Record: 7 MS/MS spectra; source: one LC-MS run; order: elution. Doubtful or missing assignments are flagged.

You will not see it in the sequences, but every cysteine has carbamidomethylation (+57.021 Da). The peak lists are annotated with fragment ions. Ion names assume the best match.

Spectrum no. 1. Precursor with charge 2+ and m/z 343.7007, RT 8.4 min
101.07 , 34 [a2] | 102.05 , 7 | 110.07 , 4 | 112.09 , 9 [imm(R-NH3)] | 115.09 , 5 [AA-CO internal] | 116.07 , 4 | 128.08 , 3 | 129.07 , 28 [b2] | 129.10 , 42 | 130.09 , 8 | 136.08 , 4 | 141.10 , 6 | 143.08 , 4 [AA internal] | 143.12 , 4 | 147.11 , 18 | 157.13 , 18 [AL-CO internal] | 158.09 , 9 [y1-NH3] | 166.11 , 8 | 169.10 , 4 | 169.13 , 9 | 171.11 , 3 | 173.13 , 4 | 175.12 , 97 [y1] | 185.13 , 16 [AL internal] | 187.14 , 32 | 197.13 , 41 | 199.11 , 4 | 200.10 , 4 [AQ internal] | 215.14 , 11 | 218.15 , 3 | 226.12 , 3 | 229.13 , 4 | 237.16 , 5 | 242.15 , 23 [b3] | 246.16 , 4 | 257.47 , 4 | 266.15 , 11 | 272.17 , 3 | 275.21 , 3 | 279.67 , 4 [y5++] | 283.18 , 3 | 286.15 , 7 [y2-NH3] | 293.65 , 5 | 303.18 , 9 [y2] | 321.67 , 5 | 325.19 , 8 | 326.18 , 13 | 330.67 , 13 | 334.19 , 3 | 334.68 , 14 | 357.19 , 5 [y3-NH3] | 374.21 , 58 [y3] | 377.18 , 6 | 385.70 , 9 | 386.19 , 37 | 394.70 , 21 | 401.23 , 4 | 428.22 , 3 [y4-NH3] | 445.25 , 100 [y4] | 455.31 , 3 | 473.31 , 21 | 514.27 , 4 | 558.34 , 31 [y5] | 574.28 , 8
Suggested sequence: GALAAQR
Posterior probability: 0.75

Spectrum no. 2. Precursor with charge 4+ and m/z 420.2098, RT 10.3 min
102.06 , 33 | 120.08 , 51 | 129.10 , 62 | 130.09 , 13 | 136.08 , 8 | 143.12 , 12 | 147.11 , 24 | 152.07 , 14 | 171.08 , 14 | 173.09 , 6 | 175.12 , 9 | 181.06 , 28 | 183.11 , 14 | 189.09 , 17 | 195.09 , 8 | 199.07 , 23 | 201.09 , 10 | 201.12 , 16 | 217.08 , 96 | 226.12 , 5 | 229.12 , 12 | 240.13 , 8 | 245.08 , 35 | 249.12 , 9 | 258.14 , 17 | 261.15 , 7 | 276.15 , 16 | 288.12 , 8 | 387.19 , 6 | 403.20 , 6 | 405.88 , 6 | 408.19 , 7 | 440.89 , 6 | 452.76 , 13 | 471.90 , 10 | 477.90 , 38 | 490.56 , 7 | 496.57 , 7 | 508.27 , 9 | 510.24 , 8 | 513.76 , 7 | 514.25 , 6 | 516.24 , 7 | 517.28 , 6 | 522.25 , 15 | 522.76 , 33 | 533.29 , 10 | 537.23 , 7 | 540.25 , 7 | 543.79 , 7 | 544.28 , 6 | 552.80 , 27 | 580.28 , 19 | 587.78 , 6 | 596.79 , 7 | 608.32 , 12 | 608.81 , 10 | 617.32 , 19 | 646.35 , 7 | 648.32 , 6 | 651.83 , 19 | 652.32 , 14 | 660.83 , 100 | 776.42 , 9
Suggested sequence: unknown

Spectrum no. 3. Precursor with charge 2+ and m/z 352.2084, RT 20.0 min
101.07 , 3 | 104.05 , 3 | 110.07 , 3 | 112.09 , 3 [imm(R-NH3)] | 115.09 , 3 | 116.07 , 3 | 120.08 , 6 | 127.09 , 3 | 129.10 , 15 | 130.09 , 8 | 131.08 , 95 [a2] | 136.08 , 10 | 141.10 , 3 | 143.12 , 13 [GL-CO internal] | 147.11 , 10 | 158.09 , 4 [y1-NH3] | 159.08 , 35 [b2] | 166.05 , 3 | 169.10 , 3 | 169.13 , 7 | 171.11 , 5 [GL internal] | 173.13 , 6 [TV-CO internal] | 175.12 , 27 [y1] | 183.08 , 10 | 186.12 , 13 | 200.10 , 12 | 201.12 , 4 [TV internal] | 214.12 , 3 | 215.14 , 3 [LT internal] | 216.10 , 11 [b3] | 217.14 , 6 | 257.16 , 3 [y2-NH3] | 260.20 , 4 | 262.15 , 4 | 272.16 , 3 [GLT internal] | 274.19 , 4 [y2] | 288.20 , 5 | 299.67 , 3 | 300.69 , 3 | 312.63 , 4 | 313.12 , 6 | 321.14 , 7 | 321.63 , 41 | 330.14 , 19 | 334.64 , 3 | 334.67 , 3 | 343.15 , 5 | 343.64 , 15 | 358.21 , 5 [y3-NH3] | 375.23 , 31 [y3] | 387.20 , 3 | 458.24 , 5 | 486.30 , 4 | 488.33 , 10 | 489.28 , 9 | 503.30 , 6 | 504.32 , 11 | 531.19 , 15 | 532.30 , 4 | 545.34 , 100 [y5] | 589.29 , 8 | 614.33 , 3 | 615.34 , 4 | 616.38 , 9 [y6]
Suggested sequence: SAGLTVR
Posterior probability: 0.90
Mods: none
Calculated mass: 702.4024 Da
Matched intensity: 52%
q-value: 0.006

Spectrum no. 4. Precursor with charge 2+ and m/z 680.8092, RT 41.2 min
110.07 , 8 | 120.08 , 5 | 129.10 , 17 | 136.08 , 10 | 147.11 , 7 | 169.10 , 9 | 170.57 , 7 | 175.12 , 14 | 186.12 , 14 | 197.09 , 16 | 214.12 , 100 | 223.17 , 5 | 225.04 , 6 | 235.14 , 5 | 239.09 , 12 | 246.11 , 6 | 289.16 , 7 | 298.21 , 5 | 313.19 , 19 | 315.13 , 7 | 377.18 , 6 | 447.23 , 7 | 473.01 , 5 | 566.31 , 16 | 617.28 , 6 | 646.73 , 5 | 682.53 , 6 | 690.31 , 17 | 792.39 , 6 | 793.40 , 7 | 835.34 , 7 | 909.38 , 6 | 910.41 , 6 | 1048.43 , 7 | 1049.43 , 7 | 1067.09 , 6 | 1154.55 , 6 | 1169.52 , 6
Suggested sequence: unidentified

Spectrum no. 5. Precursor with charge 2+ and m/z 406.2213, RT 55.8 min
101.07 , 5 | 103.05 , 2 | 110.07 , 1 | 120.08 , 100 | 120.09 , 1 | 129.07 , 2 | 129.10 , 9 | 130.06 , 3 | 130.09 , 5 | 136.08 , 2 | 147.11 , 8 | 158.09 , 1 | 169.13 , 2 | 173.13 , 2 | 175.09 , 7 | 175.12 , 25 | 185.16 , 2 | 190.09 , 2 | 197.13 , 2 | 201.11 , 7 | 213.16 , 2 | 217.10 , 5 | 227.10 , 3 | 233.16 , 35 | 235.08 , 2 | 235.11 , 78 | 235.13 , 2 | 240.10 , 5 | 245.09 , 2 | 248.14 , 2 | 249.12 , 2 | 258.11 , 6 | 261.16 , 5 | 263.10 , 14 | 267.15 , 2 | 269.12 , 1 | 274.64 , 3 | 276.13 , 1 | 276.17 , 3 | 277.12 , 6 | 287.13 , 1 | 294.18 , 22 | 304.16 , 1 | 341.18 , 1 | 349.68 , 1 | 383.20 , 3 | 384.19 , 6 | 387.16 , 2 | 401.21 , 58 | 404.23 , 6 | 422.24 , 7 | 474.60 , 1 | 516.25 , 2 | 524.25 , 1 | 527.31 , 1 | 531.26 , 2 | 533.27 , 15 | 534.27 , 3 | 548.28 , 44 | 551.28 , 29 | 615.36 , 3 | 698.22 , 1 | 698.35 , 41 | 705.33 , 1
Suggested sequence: not identified

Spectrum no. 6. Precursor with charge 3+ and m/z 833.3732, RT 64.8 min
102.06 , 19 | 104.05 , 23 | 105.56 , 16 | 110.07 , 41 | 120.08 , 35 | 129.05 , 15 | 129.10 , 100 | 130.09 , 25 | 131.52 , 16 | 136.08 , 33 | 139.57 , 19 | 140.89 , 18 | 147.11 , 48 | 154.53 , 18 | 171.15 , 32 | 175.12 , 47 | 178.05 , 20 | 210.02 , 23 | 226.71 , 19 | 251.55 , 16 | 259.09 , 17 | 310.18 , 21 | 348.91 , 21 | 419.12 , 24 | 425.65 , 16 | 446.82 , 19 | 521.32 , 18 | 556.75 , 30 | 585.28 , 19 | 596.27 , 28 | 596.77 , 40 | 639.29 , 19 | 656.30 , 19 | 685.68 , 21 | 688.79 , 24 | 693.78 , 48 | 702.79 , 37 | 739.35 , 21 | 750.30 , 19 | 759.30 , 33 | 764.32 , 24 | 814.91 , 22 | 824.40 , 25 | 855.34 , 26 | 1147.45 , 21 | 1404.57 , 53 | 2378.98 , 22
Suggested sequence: no peptide assigned

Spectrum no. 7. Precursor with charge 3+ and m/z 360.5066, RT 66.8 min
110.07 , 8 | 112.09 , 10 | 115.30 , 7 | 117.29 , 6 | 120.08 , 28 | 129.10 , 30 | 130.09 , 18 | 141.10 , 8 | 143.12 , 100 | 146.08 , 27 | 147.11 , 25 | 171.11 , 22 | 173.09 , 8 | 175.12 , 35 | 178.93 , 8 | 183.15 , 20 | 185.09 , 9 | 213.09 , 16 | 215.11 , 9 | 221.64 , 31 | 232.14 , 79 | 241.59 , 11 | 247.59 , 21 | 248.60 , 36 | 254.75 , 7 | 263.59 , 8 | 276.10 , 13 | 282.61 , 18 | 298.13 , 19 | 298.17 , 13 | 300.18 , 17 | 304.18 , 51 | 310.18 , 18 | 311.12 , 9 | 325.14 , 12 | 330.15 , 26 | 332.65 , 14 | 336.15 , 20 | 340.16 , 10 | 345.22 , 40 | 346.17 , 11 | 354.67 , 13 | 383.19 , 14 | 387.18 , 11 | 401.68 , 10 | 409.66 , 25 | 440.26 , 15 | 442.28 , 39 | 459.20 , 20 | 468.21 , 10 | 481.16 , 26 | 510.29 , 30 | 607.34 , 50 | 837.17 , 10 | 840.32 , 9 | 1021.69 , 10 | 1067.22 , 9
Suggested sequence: not identified

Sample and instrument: Biological source: Marchantia polymorpha. The sample: run type: fraction series; material: thallus with rhizoids; pooled conditions: Tak-1, Tak-2, Mpfer-1, Mpmri-1; extract: strong cation exchange fractionation; fraction: SCX fraction 7. Protease used: trypsin. Measured on Q Exactive Plus (HCD).